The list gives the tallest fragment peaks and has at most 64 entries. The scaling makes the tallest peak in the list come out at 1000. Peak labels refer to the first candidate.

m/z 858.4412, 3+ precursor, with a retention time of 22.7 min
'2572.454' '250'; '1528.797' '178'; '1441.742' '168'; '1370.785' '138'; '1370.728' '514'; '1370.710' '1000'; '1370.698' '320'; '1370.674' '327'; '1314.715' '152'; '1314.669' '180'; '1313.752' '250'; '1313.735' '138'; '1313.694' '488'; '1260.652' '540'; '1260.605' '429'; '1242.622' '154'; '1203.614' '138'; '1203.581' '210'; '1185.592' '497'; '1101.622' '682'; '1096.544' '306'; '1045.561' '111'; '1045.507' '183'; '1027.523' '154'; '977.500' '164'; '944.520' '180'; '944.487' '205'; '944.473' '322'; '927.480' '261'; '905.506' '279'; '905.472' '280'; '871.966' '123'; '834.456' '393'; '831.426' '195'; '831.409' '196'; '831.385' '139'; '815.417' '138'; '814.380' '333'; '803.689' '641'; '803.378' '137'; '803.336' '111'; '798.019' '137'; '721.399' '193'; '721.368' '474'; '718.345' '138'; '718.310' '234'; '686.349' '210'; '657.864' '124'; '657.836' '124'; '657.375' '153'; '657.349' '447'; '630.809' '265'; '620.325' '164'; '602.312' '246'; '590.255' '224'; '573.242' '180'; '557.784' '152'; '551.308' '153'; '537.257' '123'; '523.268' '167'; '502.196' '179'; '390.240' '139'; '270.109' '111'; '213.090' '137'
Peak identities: int GPD = 270.109, y_4 = 390.240, b_4-17 = 502.196, y_11(2+) = 551.308, b_5-17 = 573.242, b_5 = 590.255, y_6-18 = 602.312, y_6 = 620.325, y_13(2+) = 657.349, b_6 = 718.310, y_7 = 721.368, b_7-17 = 814.380, y_17(2+) = 815.417, b_7 = 831.409, y_8 = 834.456, y_18(2+) = 871.966, y_9 = 905.506, b_8 = 944.487, b_9-18 = 1027.523, y_11 = 1101.622, b_11-18 = 1185.592, b_11 = 1203.614, b_12-18 = 1242.622, b_12 = 1260.605, y_13 = 1313.694, y_14 = 1370.710, y_15 = 1441.742, y_16 = 1528.797
Best match: QLNM(diox)AQIITSAGPDPVAITTESVGK, probability 85%
Monoisotopic mass: 2572.3054 Da; Matched intensity: 50%; Cleavages seen: 14 of 24; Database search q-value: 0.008; Precursor neutral mass: 2572.302 Da; Stretches of unproven order: Q1-A5, P13-D14, P15-V16, T20-E21, S22-K25

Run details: The sample: organism: Mycobacterium bovis BCG; medium: Sauton medium; extract: SDS-PAGE gel band, in-gel trypsin digest. Enzyme used for proteolysis: trypsin. Instrument used: TripleTOF 5600.